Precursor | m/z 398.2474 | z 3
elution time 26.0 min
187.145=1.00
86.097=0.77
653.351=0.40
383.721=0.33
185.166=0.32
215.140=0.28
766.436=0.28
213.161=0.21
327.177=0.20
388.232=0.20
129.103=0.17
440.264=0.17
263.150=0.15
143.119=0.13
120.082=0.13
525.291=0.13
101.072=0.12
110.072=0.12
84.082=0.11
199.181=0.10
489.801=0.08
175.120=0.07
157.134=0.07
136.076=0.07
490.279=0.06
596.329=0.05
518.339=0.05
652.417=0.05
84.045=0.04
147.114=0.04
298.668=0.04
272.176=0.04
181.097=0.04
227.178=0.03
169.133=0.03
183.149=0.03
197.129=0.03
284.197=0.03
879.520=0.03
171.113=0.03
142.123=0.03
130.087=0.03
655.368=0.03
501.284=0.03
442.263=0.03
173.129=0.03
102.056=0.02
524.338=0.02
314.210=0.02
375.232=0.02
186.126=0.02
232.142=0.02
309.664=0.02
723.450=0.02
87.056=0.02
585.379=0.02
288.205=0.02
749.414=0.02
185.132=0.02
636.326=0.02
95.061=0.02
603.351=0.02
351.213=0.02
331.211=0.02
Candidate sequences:
* TLVLLGAHGVGR | 99%
Mods: none
Chemical formula: C53H93N17O14
Error: +9.7 ppm
Bond coverage: 10 of 11
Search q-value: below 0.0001
Protein: Peripheral plasma membrane protein CASK (CASK, O14936)
Species: Homo sapiens
Matched peaks:
187.145=1.00 (a2)
86.097=0.77 (Imm-L/I)
653.351=0.40 (y7)
383.721=0.33 (y8²⁺)
185.166=0.32 (int LV-CO)
215.140=0.28 (b2)
766.436=0.28 (y8)
213.161=0.21 (int LV)
327.177=0.20 (y7²⁺)
388.232=0.20 (y4)
129.103=0.17 (?)
440.264=0.17 (y9²⁺)
263.150=0.15 (y5²⁺)
143.119=0.13 (int LG-CO)
120.082=0.13 (?)
525.291=0.13 (y5)
101.072=0.12 (?)
110.072=0.12 (Imm-H)
84.082=0.11 (?)
199.181=0.10 (int LL-CO)
489.801=0.08 (y10²⁺)
175.120=0.07 (y1)
157.134=0.07 (?)
136.076=0.07 (?)
490.279=0.06 (?)
596.329=0.05 (y6)
518.339=0.05 (?)
652.417=0.05 (?)
84.045=0.04 (?)
147.114=0.04 (?)
298.668=0.04 (y6²⁺)
272.176=0.04 (?)
181.097=0.04 (?)
227.178=0.03 (int LL)
169.133=0.03 (?)
183.149=0.03 (?)
197.129=0.03 (b2-H2O)
284.197=0.03 (int LLG)
879.520=0.03 (y9)
171.113=0.03 (int LG)
142.123=0.03 (?)
130.087=0.03 (?)
655.368=0.03 (?)
501.284=0.03 (?)
442.263=0.03 (?)
173.129=0.03 (?)
102.056=0.02 (?)
524.338=0.02 (?)
314.210=0.02 (b3)
375.232=0.02 (?)
186.126=0.02 (?)
232.142=0.02 (y2)
309.664=0.02 (?)
723.450=0.02 (?)
87.056=0.02 (?)
585.379=0.02 (?)
288.205=0.02 (?)
749.414=0.02 (y8-NH3)
185.132=0.02 (?)
636.326=0.02 (y7-NH3)
95.061=0.02 (?)
603.351=0.02 (?)
351.213=0.02 (?)
331.211=0.02 (y3)

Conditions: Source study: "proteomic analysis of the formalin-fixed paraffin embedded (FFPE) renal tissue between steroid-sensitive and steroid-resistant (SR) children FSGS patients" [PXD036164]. The sample was prepared from Homo sapiens. Pediatric focal segmental glomerulosclerosis patients were compared by steroid response to find proteins and pathways linked to steroid resistance. Formalin-fixed paraffin-embedded renal biopsies from steroid-sensitive and steroid-resistant patients were profiled by label-free LC-MS/MS proteomics. Proteolysis: trypsin. Peptides were fragmented with HCD and the spectra were recorded on Q Exactive HF.